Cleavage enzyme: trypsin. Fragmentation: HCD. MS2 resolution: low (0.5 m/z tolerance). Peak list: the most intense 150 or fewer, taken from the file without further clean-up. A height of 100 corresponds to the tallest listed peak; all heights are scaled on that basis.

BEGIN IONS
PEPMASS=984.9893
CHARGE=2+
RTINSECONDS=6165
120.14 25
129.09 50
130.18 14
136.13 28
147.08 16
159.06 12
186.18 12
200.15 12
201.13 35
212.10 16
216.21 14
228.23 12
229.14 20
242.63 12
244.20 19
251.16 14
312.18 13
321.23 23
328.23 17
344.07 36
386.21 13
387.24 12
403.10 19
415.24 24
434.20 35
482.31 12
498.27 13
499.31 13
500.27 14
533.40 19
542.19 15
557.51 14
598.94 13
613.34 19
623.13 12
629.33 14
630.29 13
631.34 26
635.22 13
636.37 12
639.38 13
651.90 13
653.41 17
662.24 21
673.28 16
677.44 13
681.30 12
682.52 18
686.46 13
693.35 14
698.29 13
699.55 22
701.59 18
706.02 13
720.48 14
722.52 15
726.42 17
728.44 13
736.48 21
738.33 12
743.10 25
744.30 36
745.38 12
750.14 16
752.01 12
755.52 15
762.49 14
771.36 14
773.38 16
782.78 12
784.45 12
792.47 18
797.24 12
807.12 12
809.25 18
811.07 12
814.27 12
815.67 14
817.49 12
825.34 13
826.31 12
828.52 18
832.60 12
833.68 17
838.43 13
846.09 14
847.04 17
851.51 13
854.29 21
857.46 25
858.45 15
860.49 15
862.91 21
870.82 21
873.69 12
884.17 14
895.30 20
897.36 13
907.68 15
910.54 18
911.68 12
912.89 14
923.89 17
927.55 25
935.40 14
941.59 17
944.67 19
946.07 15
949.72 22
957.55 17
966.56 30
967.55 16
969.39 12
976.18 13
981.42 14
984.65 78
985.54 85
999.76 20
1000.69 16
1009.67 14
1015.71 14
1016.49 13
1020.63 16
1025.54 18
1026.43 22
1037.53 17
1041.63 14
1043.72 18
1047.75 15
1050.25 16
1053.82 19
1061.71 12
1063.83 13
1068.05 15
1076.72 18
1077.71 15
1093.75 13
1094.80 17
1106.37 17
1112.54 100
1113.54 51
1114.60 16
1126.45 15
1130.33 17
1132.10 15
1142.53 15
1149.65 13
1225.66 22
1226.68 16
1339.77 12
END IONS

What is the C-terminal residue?
The residue is lysine (K).

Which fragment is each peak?
immonium F 120.14
y1-H2O 129.09
y1 147.08
a2 201.13
b2 229.14
y3 321.23
b3 344.07
b4 415.24
y4 434.20
y5 533.40
b6-H2O or y11++ 613.34
b6 631.34
b7-H2O 726.42
b7 744.30
b7 M+1 745.38
y7-NH3 792.47
b8 857.46
b8 M+1 858.45
y8 910.54
y8 M+1 911.68
precursor-H2O++ 976.18
y9 1025.54
y10 1112.54
y10 M+1 1113.54
b11-H2O 1142.53
y11 1225.66
y11 M+1 1226.68

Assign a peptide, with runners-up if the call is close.
DLDASELLSDTFEVLSSK [high, 99%]

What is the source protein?
Condensin-2 complex subunit D3 (NCAPD3, P42695), residues 1135 to 1152.

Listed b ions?
b2, b3, b4, b6, b7 and b8.